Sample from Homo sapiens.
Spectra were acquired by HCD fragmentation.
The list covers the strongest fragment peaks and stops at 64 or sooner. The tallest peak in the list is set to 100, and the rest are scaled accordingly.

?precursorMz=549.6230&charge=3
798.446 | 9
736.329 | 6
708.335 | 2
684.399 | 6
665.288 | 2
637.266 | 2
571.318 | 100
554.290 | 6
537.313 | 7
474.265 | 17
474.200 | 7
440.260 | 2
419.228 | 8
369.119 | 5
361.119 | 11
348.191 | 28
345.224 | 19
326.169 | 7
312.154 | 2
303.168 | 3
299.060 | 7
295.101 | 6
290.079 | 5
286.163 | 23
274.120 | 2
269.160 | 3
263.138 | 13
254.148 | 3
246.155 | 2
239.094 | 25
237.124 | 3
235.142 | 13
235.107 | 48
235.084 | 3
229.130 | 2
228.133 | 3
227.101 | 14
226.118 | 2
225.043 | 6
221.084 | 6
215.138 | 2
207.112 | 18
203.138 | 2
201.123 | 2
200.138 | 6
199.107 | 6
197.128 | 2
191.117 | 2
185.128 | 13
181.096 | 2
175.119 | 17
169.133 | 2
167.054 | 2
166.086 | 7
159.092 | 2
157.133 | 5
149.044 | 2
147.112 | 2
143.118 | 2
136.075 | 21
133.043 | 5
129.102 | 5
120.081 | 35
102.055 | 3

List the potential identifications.
VYLC(+57.02)EALNLPEVAR
Probability correct: 0.99

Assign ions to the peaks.
175.119	y1
246.155	y2
345.224	y3
474.265	y4
571.318	y5
286.163	y5 2+
684.399	y6
798.446	y7
263.138	b2
665.288	b5
736.329	b6
229.130	y2-NH3
554.290	y5-NH3
235.142	a2
708.335	a6
157.133	int. AL-CO
185.128	int. AL
199.107	int. PE-CO
200.138	int. LN-CO
227.101	int. PE
228.133	int. LN
274.120	int. LC(+57.02)
290.079	int. C(+57.02)E
326.169	int. PEV
361.119	int. C(+57.02)EA
474.200	int. LC(+57.02)EA
102.055	imm. E
133.043	imm. C(cam)
136.075	imm. Y

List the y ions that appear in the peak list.
y1, y2, y3, y4, y5, y6 and y7.

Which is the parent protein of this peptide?
UDP-glucose 6-dehydrogenase (UGDH, O60701), residues 285 to 298.

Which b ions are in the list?
b2, b5 and b6.